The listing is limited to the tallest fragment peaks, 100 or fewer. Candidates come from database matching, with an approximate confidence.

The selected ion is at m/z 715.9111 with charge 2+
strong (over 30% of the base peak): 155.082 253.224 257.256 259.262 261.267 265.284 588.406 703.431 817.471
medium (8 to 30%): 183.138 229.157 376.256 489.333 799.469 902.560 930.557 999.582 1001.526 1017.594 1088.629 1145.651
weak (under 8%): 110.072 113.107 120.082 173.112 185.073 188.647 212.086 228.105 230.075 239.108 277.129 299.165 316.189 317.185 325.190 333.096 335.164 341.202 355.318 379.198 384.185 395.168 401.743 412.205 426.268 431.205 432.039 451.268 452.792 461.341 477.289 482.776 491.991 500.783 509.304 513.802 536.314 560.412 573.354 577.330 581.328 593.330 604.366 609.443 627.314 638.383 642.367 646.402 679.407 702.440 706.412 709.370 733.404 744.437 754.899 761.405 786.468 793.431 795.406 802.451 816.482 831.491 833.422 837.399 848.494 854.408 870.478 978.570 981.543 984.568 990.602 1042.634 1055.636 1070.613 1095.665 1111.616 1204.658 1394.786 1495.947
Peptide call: (tmtpro)-ALVDNLSAGGPL
ID confidence: 99%
Other possibilities: none close
Modifications: a TMTpro tag on the N-terminus | Error: -1.7 ppm | Explained intensity: 31% | Cleavages seen: 10 of 11 | Order not shown by the fragments: P11-L12
Assigned peaks:
m/z 229.157: y2
m/z 325.190: y4-H2O
m/z 376.256: b1
m/z 461.341: a2
m/z 489.333: b2
m/z 560.412: a3
m/z 588.406: b3
m/z 703.431: b4
m/z 799.469: b5-H2O
m/z 817.471: b5
m/z 902.560: a6
m/z 930.557: b6
m/z 999.582: b7-H2O
m/z 1017.594: b7
m/z 1070.613: b8-H2O
m/z 1088.629: b8
m/z 1145.651: b9

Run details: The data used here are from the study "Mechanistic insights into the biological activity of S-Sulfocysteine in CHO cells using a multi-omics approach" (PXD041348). Sample organism: Cricetulus griseus. The protease used was trypsin. Data were collected on timsTOF Pro.